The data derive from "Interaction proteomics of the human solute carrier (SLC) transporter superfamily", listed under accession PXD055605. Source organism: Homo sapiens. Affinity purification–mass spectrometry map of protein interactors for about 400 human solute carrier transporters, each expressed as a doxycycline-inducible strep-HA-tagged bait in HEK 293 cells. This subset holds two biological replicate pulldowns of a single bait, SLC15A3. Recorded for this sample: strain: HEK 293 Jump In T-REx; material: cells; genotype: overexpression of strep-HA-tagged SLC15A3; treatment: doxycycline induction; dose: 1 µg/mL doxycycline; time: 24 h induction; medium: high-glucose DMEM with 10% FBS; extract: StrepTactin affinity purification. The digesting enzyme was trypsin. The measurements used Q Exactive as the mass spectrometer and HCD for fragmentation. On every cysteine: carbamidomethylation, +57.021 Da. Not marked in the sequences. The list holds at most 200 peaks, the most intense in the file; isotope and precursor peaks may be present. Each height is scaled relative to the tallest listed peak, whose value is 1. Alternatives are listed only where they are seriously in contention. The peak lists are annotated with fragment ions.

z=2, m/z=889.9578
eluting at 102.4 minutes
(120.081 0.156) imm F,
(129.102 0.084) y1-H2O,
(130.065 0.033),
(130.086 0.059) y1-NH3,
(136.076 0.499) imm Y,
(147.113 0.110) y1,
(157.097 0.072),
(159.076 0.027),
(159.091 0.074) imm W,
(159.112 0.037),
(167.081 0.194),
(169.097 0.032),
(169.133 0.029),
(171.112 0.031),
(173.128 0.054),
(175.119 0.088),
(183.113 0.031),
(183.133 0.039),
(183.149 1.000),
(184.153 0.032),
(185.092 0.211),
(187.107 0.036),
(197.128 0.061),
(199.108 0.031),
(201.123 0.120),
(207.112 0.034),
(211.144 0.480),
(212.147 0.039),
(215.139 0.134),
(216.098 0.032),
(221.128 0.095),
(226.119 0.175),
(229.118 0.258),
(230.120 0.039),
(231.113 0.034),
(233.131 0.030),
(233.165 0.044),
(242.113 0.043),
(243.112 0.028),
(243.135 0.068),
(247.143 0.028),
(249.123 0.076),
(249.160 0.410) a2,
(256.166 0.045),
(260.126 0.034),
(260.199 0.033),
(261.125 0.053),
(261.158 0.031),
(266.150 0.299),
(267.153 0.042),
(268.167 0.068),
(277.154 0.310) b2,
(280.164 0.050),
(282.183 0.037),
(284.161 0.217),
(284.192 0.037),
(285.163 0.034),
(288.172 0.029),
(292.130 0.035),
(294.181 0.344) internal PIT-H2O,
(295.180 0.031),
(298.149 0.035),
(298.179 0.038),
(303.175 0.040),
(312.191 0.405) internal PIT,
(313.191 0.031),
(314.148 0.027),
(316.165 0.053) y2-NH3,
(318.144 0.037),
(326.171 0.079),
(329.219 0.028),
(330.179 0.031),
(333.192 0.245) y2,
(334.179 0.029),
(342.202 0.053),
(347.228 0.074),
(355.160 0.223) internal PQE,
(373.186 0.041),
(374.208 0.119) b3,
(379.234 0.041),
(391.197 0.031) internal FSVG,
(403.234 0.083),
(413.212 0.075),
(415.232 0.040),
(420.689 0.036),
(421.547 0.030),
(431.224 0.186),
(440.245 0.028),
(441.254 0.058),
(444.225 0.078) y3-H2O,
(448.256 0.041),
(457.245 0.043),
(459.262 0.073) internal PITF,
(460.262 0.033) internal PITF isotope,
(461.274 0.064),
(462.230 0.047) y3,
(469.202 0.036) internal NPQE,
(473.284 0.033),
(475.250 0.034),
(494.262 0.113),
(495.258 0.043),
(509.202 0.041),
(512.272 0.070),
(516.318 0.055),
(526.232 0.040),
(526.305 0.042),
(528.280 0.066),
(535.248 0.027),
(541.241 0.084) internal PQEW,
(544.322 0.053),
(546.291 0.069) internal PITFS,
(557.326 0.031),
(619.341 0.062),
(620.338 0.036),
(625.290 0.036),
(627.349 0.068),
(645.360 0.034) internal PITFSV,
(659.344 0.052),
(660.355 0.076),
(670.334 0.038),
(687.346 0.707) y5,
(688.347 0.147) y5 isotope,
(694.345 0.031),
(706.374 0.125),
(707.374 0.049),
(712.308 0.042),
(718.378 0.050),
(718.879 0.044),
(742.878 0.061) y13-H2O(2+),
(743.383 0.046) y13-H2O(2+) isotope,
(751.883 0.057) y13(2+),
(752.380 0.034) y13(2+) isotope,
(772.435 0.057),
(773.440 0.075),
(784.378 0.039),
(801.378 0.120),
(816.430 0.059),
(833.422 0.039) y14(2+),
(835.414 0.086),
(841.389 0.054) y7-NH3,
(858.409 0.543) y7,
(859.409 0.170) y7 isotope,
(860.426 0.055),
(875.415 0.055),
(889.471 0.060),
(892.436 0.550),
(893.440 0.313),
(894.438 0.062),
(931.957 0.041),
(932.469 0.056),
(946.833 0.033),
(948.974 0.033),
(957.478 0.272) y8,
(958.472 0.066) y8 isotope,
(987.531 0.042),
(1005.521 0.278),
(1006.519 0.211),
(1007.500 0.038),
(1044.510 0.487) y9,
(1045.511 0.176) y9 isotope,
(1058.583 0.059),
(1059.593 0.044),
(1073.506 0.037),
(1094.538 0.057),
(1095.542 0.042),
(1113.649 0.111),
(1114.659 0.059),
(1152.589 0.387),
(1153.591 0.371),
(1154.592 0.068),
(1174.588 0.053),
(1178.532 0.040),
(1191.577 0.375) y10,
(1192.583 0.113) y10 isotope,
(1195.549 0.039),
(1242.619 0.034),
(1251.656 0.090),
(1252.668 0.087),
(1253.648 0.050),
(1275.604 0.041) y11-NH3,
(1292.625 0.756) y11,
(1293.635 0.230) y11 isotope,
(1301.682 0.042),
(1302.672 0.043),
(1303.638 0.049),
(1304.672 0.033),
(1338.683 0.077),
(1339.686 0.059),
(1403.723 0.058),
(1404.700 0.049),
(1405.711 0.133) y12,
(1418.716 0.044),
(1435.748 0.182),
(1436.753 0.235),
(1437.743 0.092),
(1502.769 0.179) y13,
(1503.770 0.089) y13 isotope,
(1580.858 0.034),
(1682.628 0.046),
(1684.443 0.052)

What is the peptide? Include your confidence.
IYPITFSVGNPQEWK
Conf.: 99%